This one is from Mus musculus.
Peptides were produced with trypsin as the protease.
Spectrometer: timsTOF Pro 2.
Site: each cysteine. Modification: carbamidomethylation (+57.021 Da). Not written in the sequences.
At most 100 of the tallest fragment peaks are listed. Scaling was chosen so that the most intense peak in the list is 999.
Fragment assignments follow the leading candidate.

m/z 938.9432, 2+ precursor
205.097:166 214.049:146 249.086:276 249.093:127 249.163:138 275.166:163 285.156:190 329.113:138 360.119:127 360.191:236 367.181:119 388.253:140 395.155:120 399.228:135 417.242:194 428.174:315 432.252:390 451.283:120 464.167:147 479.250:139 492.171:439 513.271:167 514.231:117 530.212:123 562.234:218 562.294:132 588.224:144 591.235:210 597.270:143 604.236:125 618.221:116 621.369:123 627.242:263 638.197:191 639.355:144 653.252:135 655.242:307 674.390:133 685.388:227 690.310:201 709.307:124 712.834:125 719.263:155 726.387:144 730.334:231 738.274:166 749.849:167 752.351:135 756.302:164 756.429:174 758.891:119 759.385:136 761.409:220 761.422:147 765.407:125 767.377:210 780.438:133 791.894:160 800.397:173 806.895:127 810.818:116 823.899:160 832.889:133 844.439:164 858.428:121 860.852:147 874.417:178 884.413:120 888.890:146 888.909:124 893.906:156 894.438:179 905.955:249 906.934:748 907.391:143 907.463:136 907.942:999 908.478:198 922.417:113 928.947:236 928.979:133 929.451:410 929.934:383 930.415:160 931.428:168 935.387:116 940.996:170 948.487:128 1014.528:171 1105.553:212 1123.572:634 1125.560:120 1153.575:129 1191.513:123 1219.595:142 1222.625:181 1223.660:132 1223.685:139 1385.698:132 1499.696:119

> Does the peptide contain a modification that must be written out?
Yes, specifically oxidation on M2.

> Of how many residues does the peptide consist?
It contains 15 residues.

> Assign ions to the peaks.
- y3, 432.252
- y5, 674.390
- y6, 761.409
- y7, 908.478
- y9, 1123.572
- y9++, 562.294
- y10, 1222.625
- y11, 1385.698
- b2, 249.093
- b4, 492.171
- b5, 655.242
- y9-H2O, 1105.553
- b3-H2O, 360.119
- b4-CH4SO, 428.174
- b5-CH4SO, 591.235
- b5-NH3, 638.197
- b6-CH4SO, 690.310
- a5, 627.242
- precursor-CH4SO++, 906.934
- precursor-H2O++, 929.934
- precursor-NH3++, 930.415

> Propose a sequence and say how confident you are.
TM(ox)ENYVSQFSEIKER (99%)

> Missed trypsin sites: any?
The count is 1, after K13.

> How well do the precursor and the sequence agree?
The expected m/z is 938.9409, making the error +2.4 ppm.

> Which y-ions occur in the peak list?
y3, y5, y6, y7, y9, y10 and y11.

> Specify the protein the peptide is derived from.
Bridging integrator 2 (Bin2, D3Z6Q9), residues 124 to 138.